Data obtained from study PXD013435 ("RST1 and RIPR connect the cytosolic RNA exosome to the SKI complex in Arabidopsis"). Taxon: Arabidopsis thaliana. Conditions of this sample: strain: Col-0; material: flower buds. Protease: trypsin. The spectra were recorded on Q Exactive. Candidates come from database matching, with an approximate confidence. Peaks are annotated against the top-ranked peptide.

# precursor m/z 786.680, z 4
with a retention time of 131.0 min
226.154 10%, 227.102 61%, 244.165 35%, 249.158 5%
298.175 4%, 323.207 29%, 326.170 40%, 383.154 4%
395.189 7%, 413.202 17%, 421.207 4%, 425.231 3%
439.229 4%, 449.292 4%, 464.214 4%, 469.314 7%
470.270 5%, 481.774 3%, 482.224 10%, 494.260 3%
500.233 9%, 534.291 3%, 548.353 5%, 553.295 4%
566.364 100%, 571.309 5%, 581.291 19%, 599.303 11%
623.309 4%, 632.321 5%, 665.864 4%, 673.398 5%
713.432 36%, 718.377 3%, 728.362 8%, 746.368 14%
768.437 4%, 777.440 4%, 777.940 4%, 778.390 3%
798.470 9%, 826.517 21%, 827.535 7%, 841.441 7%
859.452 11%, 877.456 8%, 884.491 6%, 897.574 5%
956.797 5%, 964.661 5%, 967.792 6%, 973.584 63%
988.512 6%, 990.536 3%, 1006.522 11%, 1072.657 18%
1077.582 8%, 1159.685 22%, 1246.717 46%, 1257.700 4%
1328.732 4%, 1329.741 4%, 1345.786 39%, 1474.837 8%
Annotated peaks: 897.574 = y8, 449.292 = y8 2+, 1257.700 = y12, 798.470 = y15 2+, 884.491 = y17 2+, 1077.582 = y21 2+, 778.390 = b8, 877.456 = b9, 439.229 = b9 2+, 990.536 = b10, 632.321 = b13 2+, 623.309 = b13-H2O 2+
Leading candidate: GSEPHKAAVIGDTIGDPLKDTSGPSLNILIK
Certainty: 0.90
Other possibilities: none
PTMs: none
Formula: C138H231N37O46
Theoretical neutral mass: 3142.6874 Da
Cleavages seen: 8 of 30
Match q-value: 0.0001
Precursor neutral mass: 3142.691 Da